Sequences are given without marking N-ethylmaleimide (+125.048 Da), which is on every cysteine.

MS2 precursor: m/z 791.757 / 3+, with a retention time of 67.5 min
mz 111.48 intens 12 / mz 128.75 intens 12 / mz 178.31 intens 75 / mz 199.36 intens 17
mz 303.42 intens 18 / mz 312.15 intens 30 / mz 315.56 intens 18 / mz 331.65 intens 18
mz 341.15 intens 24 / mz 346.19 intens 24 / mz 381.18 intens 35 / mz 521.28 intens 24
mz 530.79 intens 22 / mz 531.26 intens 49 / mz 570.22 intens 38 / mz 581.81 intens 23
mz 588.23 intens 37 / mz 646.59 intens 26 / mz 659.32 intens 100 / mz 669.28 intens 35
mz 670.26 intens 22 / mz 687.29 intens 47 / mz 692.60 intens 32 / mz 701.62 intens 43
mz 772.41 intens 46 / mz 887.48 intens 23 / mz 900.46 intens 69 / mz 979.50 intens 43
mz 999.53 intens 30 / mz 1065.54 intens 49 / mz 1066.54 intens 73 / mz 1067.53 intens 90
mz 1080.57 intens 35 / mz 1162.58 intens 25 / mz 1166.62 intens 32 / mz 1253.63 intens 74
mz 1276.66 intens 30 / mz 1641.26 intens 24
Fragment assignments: y4 = 346.19, y6 +GQ = 531.26, y7 +Q = 659.32, y8 +L = 772.41, y9 +Q = 900.46, y10 +V = 999.53, b12 = 1162.58
Match: LTASLDPHNGGVLVVQLQGQGGGR
Confidence: fairly confident
PTMs: none
Calculated monoisotopic mass: 2372.2561 Da
Bonds covered: 7 of 23
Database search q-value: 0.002
Observed mass: 2372.249 Da

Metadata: Species listed for the study: Yarrowia lipolytica and Rhodotorula toruloides. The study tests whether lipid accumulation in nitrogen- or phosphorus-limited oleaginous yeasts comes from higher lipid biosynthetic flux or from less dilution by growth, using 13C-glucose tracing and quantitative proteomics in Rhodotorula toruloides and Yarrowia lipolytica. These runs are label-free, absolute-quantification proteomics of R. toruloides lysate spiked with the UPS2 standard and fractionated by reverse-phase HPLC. Conditions of this sample: strain: IFO0880; material: cells; method: label-free data-dependent acquisition, Orbitrap Fusion Lumos. Proteolysis: trypsin. Fragmentation: HCD.